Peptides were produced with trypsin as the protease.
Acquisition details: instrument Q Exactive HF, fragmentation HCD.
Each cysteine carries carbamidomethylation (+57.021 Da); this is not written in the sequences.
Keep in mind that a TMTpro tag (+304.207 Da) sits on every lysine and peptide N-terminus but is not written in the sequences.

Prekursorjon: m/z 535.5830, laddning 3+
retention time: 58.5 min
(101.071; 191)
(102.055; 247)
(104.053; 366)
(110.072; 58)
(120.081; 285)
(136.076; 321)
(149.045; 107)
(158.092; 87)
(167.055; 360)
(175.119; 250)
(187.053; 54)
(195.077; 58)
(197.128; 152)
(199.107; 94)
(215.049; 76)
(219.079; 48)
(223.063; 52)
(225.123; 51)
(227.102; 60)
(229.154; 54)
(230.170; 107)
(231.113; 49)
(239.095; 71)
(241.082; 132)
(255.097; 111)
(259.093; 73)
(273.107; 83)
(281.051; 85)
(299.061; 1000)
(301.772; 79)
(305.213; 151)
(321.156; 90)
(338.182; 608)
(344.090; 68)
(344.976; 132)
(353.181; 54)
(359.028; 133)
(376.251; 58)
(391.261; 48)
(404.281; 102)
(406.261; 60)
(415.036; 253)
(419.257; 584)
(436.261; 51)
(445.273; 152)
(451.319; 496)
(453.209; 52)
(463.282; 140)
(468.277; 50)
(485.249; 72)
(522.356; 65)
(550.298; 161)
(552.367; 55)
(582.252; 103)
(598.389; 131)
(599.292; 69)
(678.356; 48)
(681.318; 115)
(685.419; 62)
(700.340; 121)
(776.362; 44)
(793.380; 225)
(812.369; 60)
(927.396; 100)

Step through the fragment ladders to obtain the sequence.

Neutral mass 1603.727 Da (precursor m/z 535.5830, 3+).

The y series is read from the C-terminus and starts from water plus a proton (19.018):
y1 175.119: +156.101 = R
y2 338.182: +163.063 = Y
y3 453.209: +115.027 = D
y4 582.252: +129.043 = E
y5 681.318: +99.066 = V
y7 927.396: +246.078 = a gap (could be D + M, in either order)
Difference between MH+ and the last y ion: 677.34 = residues not identified by this step

b series, N-terminal end first, starting from the mass of a proton (1.007):
b1 419.257: +418.250 = N with the terminal +304.21
b2 550.298: +131.041 = M
b3 678.356: +128.058 = Q
b4 793.380: +115.024 = D

Between the cleavages of b 793.380 and y 681.318, by the precursor mass: 131.04 = M

The matched peptide is NMQDMVEDYR, calculated mass 1603.730 Da.

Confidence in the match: 0.99
Annotated peaks: immonium Q (101.071) | immonium E (102.055) | immonium M (104.053) | immonium Y (136.076) | y1-NH3 (158.092) | y1 (175.119) | tag ion (305.213) | y2-NH3 (321.156) | y2 (338.182) | a1 (391.261) | b1 (419.257) | y3 (453.209) | b2 (550.298) | y4 (582.252) | b3 (678.356) | y5 (681.318) | b4-NH3 (776.362) | b4 (793.380) | y7 (927.396)